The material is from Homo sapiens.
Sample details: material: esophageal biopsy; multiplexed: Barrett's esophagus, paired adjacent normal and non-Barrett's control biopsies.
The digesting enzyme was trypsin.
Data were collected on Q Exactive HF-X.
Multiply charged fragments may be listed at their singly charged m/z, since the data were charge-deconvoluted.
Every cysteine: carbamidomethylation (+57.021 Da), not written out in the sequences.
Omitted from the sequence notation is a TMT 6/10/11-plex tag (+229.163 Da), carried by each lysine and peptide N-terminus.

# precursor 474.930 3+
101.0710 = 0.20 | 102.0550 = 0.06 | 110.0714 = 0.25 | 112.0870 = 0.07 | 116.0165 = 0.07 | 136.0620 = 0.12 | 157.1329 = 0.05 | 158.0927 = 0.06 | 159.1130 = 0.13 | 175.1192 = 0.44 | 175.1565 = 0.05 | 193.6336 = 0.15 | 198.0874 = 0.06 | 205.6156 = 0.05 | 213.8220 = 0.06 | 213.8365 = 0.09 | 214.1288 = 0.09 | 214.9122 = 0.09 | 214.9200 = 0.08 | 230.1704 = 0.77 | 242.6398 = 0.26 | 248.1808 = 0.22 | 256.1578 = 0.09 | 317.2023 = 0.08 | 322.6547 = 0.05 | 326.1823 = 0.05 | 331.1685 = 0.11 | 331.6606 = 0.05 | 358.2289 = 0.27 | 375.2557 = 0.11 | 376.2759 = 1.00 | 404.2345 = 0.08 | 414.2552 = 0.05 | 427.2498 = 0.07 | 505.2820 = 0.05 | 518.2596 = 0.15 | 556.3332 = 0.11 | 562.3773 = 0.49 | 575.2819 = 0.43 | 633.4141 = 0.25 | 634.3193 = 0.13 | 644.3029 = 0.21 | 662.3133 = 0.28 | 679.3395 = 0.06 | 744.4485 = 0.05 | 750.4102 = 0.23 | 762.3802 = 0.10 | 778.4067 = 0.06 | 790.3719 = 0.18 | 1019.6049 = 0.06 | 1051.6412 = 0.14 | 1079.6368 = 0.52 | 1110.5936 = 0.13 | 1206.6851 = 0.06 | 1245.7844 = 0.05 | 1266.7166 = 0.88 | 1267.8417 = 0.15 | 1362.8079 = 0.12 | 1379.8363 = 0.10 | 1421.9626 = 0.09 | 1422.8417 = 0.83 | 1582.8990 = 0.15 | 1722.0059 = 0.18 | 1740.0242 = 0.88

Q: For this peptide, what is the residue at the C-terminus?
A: Lysine, i.e. K.

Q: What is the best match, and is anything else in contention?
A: {"QCGSQASVK": 0.99}

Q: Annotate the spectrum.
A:
mz,ion
101.0710,imm Q
230.1704,intact tag
358.2289,b_1
376.2759,y_1
518.2596,b_2
562.3773,y_3
575.2819,b_3
633.4141,y_4
634.3193,a_4
644.3029,b_4-H2O
662.3133,b_4
744.4485,y_5-NH3
762.3802,a_5
790.3719,b_5

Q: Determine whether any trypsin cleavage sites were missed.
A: None were missed.

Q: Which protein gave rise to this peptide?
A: Conserved oligomeric Golgi complex subunit 2 (COG2, Q14746), residues 357 to 365.

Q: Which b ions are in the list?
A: b1, b2, b3, b4 and b5.